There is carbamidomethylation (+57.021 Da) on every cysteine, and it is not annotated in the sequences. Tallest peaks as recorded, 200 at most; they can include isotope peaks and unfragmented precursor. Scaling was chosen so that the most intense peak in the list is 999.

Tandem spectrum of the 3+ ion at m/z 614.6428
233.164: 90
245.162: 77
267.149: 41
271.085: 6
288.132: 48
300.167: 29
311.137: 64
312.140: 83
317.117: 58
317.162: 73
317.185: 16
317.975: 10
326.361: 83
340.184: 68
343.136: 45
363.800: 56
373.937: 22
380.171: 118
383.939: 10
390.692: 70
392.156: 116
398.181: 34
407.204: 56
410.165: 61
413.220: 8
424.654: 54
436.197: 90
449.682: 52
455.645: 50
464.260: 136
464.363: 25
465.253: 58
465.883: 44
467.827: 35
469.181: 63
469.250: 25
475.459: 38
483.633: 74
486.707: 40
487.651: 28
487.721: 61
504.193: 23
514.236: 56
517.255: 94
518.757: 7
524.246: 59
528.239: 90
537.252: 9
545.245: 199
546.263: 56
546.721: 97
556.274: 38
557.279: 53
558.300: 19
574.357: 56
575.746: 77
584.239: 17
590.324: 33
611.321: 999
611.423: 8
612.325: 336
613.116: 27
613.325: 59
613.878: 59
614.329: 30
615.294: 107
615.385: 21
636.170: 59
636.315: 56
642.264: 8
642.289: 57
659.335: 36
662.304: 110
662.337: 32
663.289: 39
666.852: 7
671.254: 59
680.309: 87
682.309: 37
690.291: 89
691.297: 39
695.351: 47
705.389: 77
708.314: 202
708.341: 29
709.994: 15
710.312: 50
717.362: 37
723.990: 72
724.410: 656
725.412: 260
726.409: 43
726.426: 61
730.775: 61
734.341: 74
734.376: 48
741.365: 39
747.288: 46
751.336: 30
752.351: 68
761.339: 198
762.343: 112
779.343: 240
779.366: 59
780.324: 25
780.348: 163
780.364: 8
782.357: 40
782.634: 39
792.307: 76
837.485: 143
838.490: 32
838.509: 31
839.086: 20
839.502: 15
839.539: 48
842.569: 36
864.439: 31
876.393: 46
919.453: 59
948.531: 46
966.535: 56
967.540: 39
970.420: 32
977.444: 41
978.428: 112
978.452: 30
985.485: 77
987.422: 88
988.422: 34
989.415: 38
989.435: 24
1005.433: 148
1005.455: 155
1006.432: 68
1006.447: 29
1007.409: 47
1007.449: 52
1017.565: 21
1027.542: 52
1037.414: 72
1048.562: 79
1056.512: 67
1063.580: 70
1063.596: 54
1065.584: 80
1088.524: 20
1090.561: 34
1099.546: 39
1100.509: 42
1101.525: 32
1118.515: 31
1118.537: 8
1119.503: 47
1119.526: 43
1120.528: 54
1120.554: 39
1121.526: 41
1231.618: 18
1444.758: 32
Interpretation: HPYFYAPELLFFAAR, firm
Formula: C93H124N20O20
Precursor mass error: -12.7 ppm
Backbone bonds with an ion: 9 of 14
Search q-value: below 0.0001
Neutral mass: 1840.907 Da
Order not fixed by the main ion series: H1-Y3, F12-R15
Ions assigned: 300.17 y3-NH3, 311.14 internal YF, 340.18 internal PEL, 380.17 b3-H2O, 398.18 b3, 464.26 y4, 517.26 a4, 545.25 b4, 611.32 y5, 612.33 y5 M+1, 613.33 y5 M+2, 614.33 y5 M+3, 642.29 internal PYFYA, 690.29 b5-H2O, 691.30 b5-H2O M+1, 708.31 b5, 724.41 y6, 725.41 y6 M+1, 726.41 y6 M+2, 761.34 b6-H2O, 762.34 b6-H2O M+1, 779.34 b6, 780.35 b6 M+1, 837.49 y7, 838.49 y7 M+1, 876.39 b7, 948.53 y8-H2O, 966.54 y8, 967.54 y8 M+1, 977.44 a8, 978.45 a8 M+1, 987.42 b8-H2O, 988.42 b8-H2O M+1, 1005.46 b8, 1063.60 y9, 1100.51 b9-H2O, 1118.52 b9, 1231.62 b10, 1444.76 y12

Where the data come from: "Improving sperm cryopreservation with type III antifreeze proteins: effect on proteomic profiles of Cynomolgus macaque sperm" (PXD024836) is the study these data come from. Recorded for this sample: organism: Macaca fascicularis; material: sperm. Digestion protease: trypsin. Instrument of acquisition: timsTOF Pro.